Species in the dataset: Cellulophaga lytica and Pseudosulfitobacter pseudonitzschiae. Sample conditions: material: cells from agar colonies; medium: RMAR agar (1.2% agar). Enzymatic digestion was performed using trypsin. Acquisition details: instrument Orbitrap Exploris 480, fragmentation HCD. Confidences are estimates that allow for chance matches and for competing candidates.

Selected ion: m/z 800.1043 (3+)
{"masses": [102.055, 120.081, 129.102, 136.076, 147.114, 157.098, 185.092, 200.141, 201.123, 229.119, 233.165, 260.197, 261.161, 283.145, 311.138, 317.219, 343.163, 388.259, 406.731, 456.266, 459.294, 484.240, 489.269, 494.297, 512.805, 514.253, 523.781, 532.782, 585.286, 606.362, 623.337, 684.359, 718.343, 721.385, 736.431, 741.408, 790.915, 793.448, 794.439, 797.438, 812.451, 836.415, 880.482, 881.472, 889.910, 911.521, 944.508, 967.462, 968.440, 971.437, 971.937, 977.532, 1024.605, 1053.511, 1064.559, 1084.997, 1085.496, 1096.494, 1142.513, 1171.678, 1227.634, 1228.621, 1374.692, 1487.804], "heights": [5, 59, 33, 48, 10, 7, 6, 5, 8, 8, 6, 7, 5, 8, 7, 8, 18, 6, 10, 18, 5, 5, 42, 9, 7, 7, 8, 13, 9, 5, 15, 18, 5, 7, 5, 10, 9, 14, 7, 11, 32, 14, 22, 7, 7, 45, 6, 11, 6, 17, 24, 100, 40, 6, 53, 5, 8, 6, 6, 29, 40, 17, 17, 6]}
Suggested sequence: KVPSTVEAVLFYSPSGIESFLK (prob. 0.99)
Chemical formula: C113H176N24O33
Mass error: +3.3 ppm
Matched intensity: 77%
Cleavages seen: 14 of 21
Protein's organism: Cellulophaga lytica
Stretches of unproven order: K1-E7, S19-F20
Labelled peaks: y9 977.53 | imm(F) 120.08 | y10 1064.56 | imm(Y) 136.08 | b9 911.52 | y9^2 489.27 | y11 1227.63 | b10 1024.61 | y1-18 129.10 | b8 812.45 | b11 1171.68 | y8 880.48 | b9^2 456.27 | y12 1374.69 | y5 623.34 | y7 793.45 | y10^2 532.78 | b7 741.41 | b8^2 406.73 | y1 147.11 | y4 494.30 | PSTVEA internal 585.29 | VE internal 229.12 | FY-28 internal 283.15 | y10-18^2 523.78 | TV internal 201.12 | prec-17^3 794.44 | b10^2 512.81 | PSTVE internal 514.25 | PS-28 internal 157.10 | FY internal 311.14 | y2 260.20 | LF-28 internal 233.17 | b18-17^2 944.51 | PS internal 185.09 | y13 1487.80 | y6 736.43 | PSGIE internal 484.24 | LF internal 261.16 | imm(E) 102.06